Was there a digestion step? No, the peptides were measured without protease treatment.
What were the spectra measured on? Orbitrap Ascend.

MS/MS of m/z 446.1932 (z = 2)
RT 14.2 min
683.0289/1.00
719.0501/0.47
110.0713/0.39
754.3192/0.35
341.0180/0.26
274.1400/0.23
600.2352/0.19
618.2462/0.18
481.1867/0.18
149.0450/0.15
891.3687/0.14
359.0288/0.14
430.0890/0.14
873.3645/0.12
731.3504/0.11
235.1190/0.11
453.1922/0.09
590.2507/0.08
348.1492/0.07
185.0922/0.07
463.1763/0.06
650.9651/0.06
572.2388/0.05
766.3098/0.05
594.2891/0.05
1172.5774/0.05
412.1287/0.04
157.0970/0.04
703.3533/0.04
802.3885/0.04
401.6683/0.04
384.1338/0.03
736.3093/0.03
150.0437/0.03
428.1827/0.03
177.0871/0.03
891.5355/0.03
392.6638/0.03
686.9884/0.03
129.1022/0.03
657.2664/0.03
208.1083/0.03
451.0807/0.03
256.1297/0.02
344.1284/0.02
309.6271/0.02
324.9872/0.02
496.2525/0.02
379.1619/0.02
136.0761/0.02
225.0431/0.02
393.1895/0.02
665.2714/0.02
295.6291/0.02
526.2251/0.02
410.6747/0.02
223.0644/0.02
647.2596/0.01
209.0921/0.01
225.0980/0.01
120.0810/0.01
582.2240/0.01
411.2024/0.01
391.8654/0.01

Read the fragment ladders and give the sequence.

The precursor ion at m/z 446.1932 carries charge 2+, so its neutral mass is 890.372 Da.

Stepping through the y ions from the C-terminus, beginning from water plus a proton (19.018):
y2 177.0871: +158.0693 = a gap consistent with A + S, or G + T
y3 274.1400: +97.0529 = P
y4 411.2024: +137.0624 = H
y5 526.2251: +115.0227 = D
y6 657.2664: +131.0413 = M
y7 754.3192: +97.0528 = P
Taking the last y ion from MH+ leaves 137.06 = H

b ions: N-terminus first, starting mass one proton (1.007):
b2 235.1190: +234.1117 = a gap consistent with A + Y, or F + S, or H + P
b4 481.1867: +246.0677 = a gap consistent with D + M
b5 618.2462: +137.0595 = H
Last b ion to MH+ minus water: 255.12 = an unread stretch

Sequence with mass gaps: HPMDHP<158.0693>.

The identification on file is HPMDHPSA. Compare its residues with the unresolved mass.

- SA: calculated 158.069, observed 158.0693
Calculated mass 890.370 Da; observed 890.372 Da.

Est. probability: 0.99
Peak annotations: H immonium (110.0713); y2 (177.0871); b2 (235.1190); y3-18 (256.1297); y3 (274.1400); b5^2 (309.6271); internal PMD (344.1284); b3-18 (348.1492); internal MDH (384.1338); b7-18^2 (392.6638); y4-18 (393.1895); b7^2 (401.6683); y4 (411.2024); a4 (453.1922); b4-18 (463.1763); b4 (481.1867); y5 (526.2251); a5 (590.2507); b5-18 (600.2352); b5 (618.2462); y6 (657.2664); internal PMDHPS (665.2714); y7-18 (736.3093); y7 (754.3192)